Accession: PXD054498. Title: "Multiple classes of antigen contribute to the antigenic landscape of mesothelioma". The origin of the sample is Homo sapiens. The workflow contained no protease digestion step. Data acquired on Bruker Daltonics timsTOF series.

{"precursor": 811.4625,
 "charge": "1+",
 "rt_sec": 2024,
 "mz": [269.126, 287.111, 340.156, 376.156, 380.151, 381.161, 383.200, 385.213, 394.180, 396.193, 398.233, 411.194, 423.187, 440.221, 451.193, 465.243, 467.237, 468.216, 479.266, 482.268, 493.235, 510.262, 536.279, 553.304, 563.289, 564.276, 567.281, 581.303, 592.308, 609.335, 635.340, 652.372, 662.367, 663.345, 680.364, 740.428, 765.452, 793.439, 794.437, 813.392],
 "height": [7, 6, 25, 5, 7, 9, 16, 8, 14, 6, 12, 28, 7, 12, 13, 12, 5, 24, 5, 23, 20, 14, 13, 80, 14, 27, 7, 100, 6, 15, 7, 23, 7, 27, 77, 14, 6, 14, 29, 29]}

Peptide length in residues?
9 residues.

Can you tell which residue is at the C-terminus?
It is leucine or isoleucine (L/I).

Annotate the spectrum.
{"y8": 740.428, "b4": 340.156, "b5 +A": 411.194, "b6 +G": 468.216, "b7 +L": 581.303, "b8 +V": 680.364, "b5-NH3": 394.180, "b6-NH3": 451.193, "b7-H2O": 563.289, "b7-NH3": 564.276, "b8-H2O": 662.367, "b8-NH3": 663.345, "a5": 383.200, "a6": 440.221, "a7": 553.304, "a8": 652.372, "precursor-H2O": 793.439, "precursor-NH3": 794.437, "PNG internal": 269.126, "PNGAGL internal": 510.262}

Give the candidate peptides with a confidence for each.
APNGAGLVL, 99%

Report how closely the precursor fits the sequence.
Error -5.8 ppm vs. calculated m/z 811.4672.

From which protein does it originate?
HAUS augmin-like complex subunit 2 (HAUS2, Q9NVX0), residues 12 to 20.

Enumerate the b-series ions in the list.
b4, b5, b6, b7 and b8.